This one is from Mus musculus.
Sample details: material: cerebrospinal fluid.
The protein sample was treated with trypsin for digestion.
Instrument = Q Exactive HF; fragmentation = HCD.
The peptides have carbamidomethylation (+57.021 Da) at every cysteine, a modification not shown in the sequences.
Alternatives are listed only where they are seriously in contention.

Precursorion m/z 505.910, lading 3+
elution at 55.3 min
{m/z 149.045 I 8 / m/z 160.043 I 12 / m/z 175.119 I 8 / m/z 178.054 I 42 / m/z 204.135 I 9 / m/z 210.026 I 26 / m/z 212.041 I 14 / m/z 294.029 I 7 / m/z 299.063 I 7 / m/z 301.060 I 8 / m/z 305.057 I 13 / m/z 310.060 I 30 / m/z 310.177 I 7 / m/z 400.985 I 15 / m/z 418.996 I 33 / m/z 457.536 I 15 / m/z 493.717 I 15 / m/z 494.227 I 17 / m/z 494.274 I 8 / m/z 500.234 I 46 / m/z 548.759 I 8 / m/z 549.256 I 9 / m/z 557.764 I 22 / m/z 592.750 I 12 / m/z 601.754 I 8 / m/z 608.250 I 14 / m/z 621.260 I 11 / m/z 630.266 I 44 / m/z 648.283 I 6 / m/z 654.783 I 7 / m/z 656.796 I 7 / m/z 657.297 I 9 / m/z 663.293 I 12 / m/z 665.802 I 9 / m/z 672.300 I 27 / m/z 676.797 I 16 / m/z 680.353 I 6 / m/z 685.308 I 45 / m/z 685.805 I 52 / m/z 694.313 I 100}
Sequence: KGTDFQLNQLEGK and a calcium ion in place of two protons (+37.947 Da), position not fixed by the fragments
Confidence: 85%
Other candidates: -
Annotation: y2 = 204.14, precursor-NH3+++ = 500.23, y9-H2O++ = 548.76, y9-H2O++ isotope = 549.26, y9++ = 557.76, b11-NH3++ = 648.28, b11++ = 656.80, b11++ isotope = 657.30, y11++ = 665.80, b12-NH3++ = 676.80, b12++ = 685.31, y12-NH3++ = 685.81, y12++ = 694.31